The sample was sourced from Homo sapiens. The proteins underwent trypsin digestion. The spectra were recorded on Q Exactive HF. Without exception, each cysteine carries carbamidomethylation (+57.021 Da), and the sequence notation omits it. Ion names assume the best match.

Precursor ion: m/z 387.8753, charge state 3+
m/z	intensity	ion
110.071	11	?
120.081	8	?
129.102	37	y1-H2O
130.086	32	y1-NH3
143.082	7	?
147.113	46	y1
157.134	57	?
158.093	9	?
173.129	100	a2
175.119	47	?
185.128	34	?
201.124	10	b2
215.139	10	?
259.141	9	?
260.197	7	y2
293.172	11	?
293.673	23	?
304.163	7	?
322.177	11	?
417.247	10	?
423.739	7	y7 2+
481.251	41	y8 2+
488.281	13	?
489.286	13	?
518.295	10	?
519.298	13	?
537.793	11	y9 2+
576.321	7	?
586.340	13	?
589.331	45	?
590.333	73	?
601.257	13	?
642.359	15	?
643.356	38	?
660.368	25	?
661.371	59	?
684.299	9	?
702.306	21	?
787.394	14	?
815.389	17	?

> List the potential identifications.
SLDREAETIK
Chance of being right: 99%

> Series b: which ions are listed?
b2.